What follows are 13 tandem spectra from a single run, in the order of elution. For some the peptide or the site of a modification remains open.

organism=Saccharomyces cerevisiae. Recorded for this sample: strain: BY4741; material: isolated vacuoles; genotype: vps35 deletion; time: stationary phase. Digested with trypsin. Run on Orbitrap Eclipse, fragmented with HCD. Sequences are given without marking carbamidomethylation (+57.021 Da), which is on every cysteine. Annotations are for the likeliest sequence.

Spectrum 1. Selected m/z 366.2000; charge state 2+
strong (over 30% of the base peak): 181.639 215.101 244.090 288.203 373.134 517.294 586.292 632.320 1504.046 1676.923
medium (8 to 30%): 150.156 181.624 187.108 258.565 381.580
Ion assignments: 517.29: y5, 632.32: y6, 215.10: b2, 187.11: a2
Call: VDAAVEK 90%
Theoretical neutral mass: 730.3861 Da
Precursor mass error: -0.9 ppm

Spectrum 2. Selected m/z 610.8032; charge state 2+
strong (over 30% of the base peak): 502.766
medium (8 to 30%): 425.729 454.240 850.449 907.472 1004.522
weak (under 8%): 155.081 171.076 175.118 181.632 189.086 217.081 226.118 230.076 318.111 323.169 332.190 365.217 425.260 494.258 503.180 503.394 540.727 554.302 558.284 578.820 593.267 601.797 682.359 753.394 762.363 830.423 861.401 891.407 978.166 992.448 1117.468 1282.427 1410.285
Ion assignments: 175.12: y1, 425.26: y3, 554.30: y4, 682.36: y5, 753.39: y6, 850.45: y7, 425.73: y7(2+), 907.47: y8, 454.24: y8(2+), 1004.52: y9, 502.77: y9(2+), 217.08: b2, 558.28: y10-H2O(2+), 189.09: a2, 601.80: parent-H2O(2+), 155.08: internal PG, 226.12: internal GPA, 323.17: internal PGPA
Call: SEPGPAQEHIR 99%
Theoretical neutral mass: 1219.5945 Da
Precursor mass error: -2.2 ppm

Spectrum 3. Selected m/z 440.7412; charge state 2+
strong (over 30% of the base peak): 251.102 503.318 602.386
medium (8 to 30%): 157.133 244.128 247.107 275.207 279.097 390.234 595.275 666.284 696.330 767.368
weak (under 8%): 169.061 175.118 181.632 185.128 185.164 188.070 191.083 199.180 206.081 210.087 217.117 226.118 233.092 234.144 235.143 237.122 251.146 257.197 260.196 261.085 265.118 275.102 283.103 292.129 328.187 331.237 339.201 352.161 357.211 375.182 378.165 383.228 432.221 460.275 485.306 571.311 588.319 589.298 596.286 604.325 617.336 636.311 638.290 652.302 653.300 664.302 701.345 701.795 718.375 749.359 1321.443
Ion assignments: no assignments
Call: no confident match

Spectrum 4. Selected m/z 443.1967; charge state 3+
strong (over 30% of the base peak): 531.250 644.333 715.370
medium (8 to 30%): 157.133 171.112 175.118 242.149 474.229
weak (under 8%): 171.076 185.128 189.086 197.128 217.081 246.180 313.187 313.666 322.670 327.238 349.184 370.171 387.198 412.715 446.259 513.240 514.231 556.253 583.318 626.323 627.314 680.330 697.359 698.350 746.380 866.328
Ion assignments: 246.18: y2, 446.26: y4, 583.32: y5, 746.38: y6, 556.25: y9(2+), 217.08: b2, 189.09: a2
Call: SESDYYHAEVK 90%
Theoretical neutral mass: 1326.5728 Da
Precursor mass error: -3.4 ppm
Probably mixed in: AVALGSPDR/2 at m/z 443.24, with 171.11: b2, 175.12: y1, 242.15: b3, 387.20: y3, 474.23: y4, 531.25: y5, 644.33: y6, 715.37: y7

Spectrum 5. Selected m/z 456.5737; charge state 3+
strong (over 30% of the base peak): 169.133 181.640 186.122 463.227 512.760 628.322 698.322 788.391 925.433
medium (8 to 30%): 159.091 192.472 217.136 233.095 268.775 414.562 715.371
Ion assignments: 788.39: y7, 925.43: y8, 463.23: y8(2+), 512.76: y9(2+), 217.14: a2
Call: LMVVHDENGVVR 90%
Theoretical neutral mass: 1366.7027 Da
Precursor mass error: -2.5 ppm

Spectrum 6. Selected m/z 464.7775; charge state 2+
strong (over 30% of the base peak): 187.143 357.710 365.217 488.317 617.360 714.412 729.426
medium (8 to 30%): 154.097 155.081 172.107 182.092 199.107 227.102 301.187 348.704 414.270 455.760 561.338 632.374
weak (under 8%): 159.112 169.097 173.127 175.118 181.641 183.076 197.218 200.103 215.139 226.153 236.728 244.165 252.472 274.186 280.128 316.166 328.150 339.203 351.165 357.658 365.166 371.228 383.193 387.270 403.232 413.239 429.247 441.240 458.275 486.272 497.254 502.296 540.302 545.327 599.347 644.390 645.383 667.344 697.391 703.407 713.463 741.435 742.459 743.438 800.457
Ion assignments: 175.12: y1, 274.19: y2, 387.27: y3, 488.32: y4, 617.36: y5, 714.41: y6, 357.71: y6(2+), 215.14: b2, 599.35: y5-H2O, 697.39: y6-NH3, 348.70: y6-H2O(2+), 187.14: a2, 199.11: internal PE-CO, 227.10: internal PE, 328.15: internal PET, 540.30: internal PETIV
Call: TIPETIVR 99%
Theoretical neutral mass: 927.5389 Da
Precursor mass error: +1.6 ppm

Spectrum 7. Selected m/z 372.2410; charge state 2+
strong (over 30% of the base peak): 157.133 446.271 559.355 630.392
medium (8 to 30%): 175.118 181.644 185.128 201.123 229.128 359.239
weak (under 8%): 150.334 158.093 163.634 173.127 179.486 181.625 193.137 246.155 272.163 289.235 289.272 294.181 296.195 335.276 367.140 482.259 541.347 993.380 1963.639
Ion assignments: 175.12: y1, 246.16: y2, 359.24: y3, 446.27: y4, 559.36: y5, 630.39: y6, 185.13: b2, 158.09: y1-NH3, 229.13: y2-NH3, 541.35: y5-H2O, 157.13: a2, 173.13: internal IS-CO, 201.12: internal IS
Call: LAISIAR 99%
Theoretical neutral mass: 742.4701 Da
Precursor mass error: -3.6 ppm

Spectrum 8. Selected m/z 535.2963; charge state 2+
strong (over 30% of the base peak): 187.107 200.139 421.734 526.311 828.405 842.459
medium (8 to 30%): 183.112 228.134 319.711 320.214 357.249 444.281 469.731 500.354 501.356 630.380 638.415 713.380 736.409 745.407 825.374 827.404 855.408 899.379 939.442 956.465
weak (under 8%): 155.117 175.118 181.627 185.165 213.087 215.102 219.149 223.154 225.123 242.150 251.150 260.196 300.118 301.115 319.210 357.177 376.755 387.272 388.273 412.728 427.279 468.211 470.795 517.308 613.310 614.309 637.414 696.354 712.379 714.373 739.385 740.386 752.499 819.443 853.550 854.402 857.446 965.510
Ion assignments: 260.20: y2, 357.25: y3, 444.28: y4, 630.38: y6, 745.41: y7, 842.46: y8, 421.73: y8(2+), 228.13: b2, 412.73: y8-H2O(2+), 200.14: a2, 300.12: internal PDS
Call: NLPDSVSPIK 99%
Theoretical neutral mass: 1068.5815 Da
Precursor mass error: -3.2 ppm

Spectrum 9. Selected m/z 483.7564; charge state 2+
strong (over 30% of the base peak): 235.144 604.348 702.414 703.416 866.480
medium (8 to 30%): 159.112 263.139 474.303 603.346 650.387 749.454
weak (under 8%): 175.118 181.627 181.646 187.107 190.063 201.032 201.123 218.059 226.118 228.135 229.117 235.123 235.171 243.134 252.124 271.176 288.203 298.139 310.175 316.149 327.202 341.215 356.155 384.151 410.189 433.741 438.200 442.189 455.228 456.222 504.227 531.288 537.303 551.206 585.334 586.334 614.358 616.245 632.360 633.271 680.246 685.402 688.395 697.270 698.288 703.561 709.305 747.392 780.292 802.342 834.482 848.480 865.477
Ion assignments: 310.18: y2, 537.30: y4, 650.39: y5, 749.45: y6, 218.06: b2, 190.06: a2
Call: GCVLNLYK 90%
Theoretical neutral mass: 965.5004 Da
Precursor mass error: -2.3 ppm
Probably mixed in: VYVESVLR/2 at m/z 482.78, with 175.12: y1, 263.14: b2, 288.20: y2, 474.30: y4, 603.35: y5, 702.41: y6, 865.48: y7

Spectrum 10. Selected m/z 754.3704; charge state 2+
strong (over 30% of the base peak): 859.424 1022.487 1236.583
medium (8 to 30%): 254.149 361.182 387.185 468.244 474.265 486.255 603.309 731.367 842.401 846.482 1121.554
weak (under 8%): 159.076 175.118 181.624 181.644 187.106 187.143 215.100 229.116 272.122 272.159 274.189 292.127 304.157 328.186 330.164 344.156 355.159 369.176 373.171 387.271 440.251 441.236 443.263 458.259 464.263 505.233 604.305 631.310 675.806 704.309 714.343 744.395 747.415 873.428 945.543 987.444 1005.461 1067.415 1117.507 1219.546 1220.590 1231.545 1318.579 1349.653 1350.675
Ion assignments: 175.12: y1, 304.16: y2, 361.18: y3, 474.27: y4, 603.31: y5, 731.37: y6, 859.42: y7, 1022.49: y8, 1121.55: y9, 1236.58: y10, 1349.65: y11, 159.08: b2, 272.16: b3, 387.19: b4, 486.26: b5, 344.16: y3-NH3, 714.34: y6-NH3, 842.40: y7-NH3, 1005.46: y8-NH3, 1219.55: y10-NH3, 254.15: b3-H2O, 369.18: b4-H2O, 468.24: b5-H2O, 631.31: b6-H2O, 458.26: a5, 187.11: internal DV-CO, 215.10: internal DV, 229.12: internal ID, 292.13: internal YQ, 328.19: internal IDV, 330.16: internal TID
Call: GTIDVYQQEIGER 99%
Theoretical neutral mass: 1506.7314 Da
Precursor mass error: -3.4 ppm

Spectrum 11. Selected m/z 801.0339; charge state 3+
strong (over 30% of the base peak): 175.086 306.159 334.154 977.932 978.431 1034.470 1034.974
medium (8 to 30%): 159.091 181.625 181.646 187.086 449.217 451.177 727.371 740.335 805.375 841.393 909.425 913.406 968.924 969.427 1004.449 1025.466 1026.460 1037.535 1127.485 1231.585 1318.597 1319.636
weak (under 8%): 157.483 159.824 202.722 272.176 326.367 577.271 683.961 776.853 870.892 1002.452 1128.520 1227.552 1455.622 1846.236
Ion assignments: 449.22: y4, 577.27: y5, 740.34: y6, 841.39: y7, 1004.45: y8, 1231.59: y10, 1318.60: y11, 776.85: y13(2+), 805.38: y14(2+), 913.41: y16(2+), 977.93: y17(2+), 1034.47: y18(2+), 334.15: b2, 968.92: y17-H2O(2+), 969.43: y17-NH3(2+), 1025.47: y18-H2O(2+), 306.16: a2, 159.09: W immonium, 978.43: y17(2+)+i, 1034.97: y18(2+)+i
Call: FWIESEGPHSNLYTYQGNMK 99%
Theoretical neutral mass: 2400.0845 Da
Precursor mass error: -1.9 ppm

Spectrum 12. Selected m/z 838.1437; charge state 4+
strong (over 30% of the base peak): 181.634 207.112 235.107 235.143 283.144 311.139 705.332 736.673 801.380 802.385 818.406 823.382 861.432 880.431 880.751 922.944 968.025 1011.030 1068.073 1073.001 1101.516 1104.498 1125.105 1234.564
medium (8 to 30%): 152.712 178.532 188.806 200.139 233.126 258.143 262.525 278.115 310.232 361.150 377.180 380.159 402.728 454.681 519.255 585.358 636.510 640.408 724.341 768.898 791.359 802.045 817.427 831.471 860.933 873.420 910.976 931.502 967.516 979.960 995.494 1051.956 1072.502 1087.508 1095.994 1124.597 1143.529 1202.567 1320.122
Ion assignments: 519.26: y4, 705.33: y5, 818.41: y6, 931.50: y7, 922.94: y15(2+), 1104.50: y18(2+), 736.67: y18(3+), 1234.56: y20(2+), 823.38: y20(3+), 235.11: b2, 801.38: y6-NH3, 1095.99: y18-NH3(2+), 1202.57: y20-CH4SO(2+), 380.16: b3-H2O, 207.11: a2, 258.14: internal TVG
Call: SFYNTVGIPYPEHVGM[Oxidation]SEEQHLLWETNR 90%
Theoretical neutral mass: 3348.5510 Da
Precursor mass error: -1.6 ppm

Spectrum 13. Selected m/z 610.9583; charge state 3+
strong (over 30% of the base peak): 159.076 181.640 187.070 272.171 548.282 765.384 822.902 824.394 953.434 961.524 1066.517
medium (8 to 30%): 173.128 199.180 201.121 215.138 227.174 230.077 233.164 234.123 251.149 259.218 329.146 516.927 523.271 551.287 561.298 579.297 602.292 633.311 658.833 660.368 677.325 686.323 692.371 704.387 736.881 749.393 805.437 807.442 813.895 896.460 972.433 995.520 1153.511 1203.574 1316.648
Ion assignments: 272.17: y2, 548.28: y4, 677.33: y5, 824.39: y6, 953.43: y7, 1066.52: y8, 1203.57: y9, 602.29: y9(2+), 1316.65: y10, 658.83: y10(2+), 736.88: y12(2+), 765.38: y13(2+), 822.90: y14(2+), 187.07: b2, 813.90: y14-H2O(2+), 159.08: a2, 230.08: internal DGG, 251.15: internal LH, 329.15: internal DGGV
Call: GEDGGVLHLEFEFEPR 99%
Theoretical neutral mass: 1829.8584 Da
Precursor mass error: -2.9 ppm